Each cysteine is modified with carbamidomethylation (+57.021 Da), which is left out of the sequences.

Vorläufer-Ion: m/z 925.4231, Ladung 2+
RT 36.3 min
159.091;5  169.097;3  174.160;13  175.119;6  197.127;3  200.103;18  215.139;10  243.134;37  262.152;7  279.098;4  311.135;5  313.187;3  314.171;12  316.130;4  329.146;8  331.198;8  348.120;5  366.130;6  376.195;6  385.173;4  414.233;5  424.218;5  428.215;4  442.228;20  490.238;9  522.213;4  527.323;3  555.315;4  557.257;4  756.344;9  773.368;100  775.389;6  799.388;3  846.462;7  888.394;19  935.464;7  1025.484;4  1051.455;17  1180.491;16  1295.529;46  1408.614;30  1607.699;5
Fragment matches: imm(W) (159.091); y1 (175.119); internal AQ (200.103); a2 (215.139); b2 (243.134); y2 (262.152); internal YD (279.098); internal EAQ-H2O (311.135); internal AQI (313.187); b3 (314.171); internal EAQ (329.146); y3 (376.195); a4 (414.233); b4-H2O (424.218); internal AQID (428.215); b4 (442.228); y4 (490.238); a5 (527.323); b5 (555.315); y6-NH3 (756.344); y6 (773.368); b7 (799.388); y7 (888.394); y8 (1051.455); y9 (1180.491); y10 (1295.529); y11 (1408.614); y13 (1607.699)
Likeliest peptide: LEAQIDEYDPWNNSR [99%]
Modified residues: none | Precursor error: +2.0 ppm | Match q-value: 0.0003 | Neutral mass: 1848.832 Da | Order taken from the database: L1-E2, P10-W11

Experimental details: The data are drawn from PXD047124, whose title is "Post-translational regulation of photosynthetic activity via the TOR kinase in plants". The sample originates from Nicotiana benthamiana. Sample details: material: leaf; treatment: biotin labelling; time: 30 min; extract: streptavidin enrichment of biotinylated proteins. Digestion of the proteins employed trypsin. Which instrument and fragmentation? Q Exactive and HCD.